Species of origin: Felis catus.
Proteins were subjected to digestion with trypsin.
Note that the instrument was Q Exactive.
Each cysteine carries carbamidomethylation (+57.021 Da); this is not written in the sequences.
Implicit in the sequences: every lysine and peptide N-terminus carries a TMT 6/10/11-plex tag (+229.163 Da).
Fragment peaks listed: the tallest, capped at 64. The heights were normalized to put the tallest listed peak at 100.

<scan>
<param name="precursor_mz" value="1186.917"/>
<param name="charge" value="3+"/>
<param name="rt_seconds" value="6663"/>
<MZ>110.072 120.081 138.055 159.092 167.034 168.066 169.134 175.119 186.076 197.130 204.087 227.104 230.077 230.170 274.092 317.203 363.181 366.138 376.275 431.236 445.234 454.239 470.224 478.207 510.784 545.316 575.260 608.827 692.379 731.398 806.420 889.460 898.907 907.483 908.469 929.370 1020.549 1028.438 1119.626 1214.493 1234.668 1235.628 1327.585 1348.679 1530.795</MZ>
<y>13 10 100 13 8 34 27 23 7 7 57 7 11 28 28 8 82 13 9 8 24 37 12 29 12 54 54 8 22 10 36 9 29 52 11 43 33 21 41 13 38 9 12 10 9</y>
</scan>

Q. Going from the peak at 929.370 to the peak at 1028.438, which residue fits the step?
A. The distance between the peaks is 99.068, which fits the residue mass of valine (V), 99.068.

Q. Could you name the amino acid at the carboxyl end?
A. Arginine, i.e. R.

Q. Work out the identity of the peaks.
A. {"175.12": "y_1 +R", "363.18": "y_3 +GM", "478.21": "y_4 +N[Deamidated]", "575.26": "y_5 +P", "929.37": "y_8 +GCH", "1028.44": "y_9 +V", "1327.59": "y_11 +LW", "898.91": "y_16(2+)", "317.20": "b_1 +S", "545.32": "b_3 +LD", "692.38": "b_4 +F", "806.42": "b_5 +N", "907.48": "b_6 +T", "1020.55": "b_7 +L", "1119.63": "b_8 +V", "1234.67": "b_9 +D", "1348.68": "b_10 +N", "889.46": "b_6-18", "1530.80": "b_12-18", "169.13": "int PV-28", "197.13": "int PV", "230.08": "int DN", "470.22": "int PVTGD", "110.07": "Imm-H", "120.08": "Imm-F", "159.09": "Imm-W", "230.17": "cleaved tag"}

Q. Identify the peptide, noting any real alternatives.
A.
- SLDFNTLVDNISVDPVTGDLWVGCHPN[Deamidated]GMR 0.99

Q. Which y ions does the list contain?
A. y1, y3, y4, y5, y8, y9, y11 and y16.

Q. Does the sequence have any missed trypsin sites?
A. Zero.